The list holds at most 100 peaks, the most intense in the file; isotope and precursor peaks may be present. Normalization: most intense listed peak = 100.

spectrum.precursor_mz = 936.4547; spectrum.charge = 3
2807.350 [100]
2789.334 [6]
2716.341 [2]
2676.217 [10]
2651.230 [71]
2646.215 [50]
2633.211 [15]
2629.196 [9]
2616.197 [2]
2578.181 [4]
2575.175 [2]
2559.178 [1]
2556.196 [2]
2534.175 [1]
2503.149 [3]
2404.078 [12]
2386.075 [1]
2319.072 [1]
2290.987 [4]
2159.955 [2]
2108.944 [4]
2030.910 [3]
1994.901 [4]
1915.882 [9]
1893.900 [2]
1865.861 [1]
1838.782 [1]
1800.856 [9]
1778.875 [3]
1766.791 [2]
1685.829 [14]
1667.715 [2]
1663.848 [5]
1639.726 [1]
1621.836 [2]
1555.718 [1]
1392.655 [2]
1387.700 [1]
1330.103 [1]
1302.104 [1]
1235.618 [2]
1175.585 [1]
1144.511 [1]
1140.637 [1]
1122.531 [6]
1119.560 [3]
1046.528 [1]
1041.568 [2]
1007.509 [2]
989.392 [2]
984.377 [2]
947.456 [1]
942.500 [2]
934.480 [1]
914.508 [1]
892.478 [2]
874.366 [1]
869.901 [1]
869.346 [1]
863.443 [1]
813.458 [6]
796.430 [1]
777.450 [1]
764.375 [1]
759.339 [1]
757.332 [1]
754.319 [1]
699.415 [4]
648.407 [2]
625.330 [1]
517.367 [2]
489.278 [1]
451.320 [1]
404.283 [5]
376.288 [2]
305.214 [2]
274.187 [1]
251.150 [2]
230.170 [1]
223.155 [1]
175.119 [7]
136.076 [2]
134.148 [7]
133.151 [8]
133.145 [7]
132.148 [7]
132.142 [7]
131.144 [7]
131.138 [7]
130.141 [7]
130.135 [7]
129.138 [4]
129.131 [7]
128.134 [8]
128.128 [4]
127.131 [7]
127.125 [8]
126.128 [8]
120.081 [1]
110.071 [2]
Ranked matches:
* [+304.2071]-VLMEDDDLYSC[+57.0215]VVENPISQVR + a sodium ion in place of a proton (+21.982 Da) (site open) (0.90)
Protein's organism: Rattus norvegicus | Observed mass: 2806.342 Da
Peak assignments: 2807.350 (precursor), 2404.078 (y_20), 1800.856 (y_15), 1915.882 (y_16), 127.125 (reporter ion), 128.134 (reporter ion), 133.151 (reporter ion), 126.128 (reporter ion), 130.135 (reporter ion), 127.131 (reporter ion), 133.145 (reporter ion), 131.138 (reporter ion), 131.144 (reporter ion), 132.148 (reporter ion), 134.148 (reporter ion), 129.131 (reporter ion), 130.141 (reporter ion), 132.142 (reporter ion), 175.119 (y_1), 813.458 (y_7), 404.283 (b_1), 1663.848 (y_14), 128.128 (reporter ion), 129.138 (reporter ion), 2290.987 (y_19), 2108.944 (b_15), 699.415 (y_6), 1994.901 (b_14), 2030.910 (y_17), 892.478 (b_5), 517.367 (b_2), 1041.568 (y_9), 942.500 (y_8), 136.076 (immonium Y), 1667.715 (b_11), 2159.955 (y_18), 2616.197 (b_20-NH3), 1007.509 (b_6), 376.288 (a_1), 1766.791 (b_12), 648.407 (b_3), 305.214 (cleaved tag), 777.450 (b_4), 2534.175 (b_19), 2386.075 (y_20-H2O), 1865.861 (b_13), 1140.637 (y_10), 796.430 (y_7-NH3), 1144.511 (b_7), 1639.726 (a_11), 1387.700 (y_12), 489.278 (y_4), 2319.072 (b_17), 274.187 (y_2)

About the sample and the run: The specimen is from Rattus norvegicus. Experimental condition: material: hippocampus; time: young adult (8 weeks old at start); tmt mix: ethanol gavage and water gavage rats; fraction: 17. Proteins were subjected to digestion with trypsin. Recorded on Q Exactive HF.